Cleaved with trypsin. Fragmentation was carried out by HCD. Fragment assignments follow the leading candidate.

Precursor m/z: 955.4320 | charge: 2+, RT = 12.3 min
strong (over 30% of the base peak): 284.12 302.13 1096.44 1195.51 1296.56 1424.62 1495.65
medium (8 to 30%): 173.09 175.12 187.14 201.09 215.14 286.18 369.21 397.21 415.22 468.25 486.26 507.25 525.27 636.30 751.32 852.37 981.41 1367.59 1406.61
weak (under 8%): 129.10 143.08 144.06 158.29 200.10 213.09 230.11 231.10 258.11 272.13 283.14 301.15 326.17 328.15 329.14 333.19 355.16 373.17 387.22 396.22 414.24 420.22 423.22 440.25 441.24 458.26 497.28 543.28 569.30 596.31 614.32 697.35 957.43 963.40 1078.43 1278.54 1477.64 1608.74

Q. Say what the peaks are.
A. {"173.09": "a2+", "175.12": "y1+", "187.14": "int TL-CO", "200.10": "int AGA", "201.09": "b2+", "213.09": "int ET-H2O", "215.14": "int TL", "230.11": "int GAT", "231.10": "int ET", "284.12": "b3-H2O+", "286.18": "int TLA", "301.15": "int AGAT", "302.13": "b3+", "333.19": "y3+", "387.22": "a4+", "397.21": "b4-H2O+", "415.22": "b4+", "420.22": "y4+", "458.26": "a5+", "468.25": "b5-H2O+", "486.26": "b5+", "507.25": "y5+", "525.27": "b6-H2O+", "543.28": "b6+", "596.31": "b7-H2O+", "614.32": "b7+", "636.30": "y6+", "697.35": "b8-H2O+", "751.32": "y7+", "852.37": "y8+", "963.40": "y9-H2O+", "981.41": "y9+", "1078.43": "y10-H2O+", "1096.44": "y10+", "1195.51": "y11+", "1278.54": "y12-H2O+", "1296.56": "y12+", "1367.59": "y13+", "1406.61": "y14-H2O+", "1424.62": "y14+", "1477.64": "y15-H2O+", "1495.65": "y15+", "1608.74": "y16+"}

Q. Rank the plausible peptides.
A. AETLAGATVDETDESSGTR
P(correct): 0.99

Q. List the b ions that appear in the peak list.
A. b2, b3, b4, b5, b6 and b7.

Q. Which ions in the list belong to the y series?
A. y1, y3, y4, y5, y6, y7, y8, y9, y10, y11, y12, y13, y14, y15 and y16.

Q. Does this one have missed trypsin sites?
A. It has none.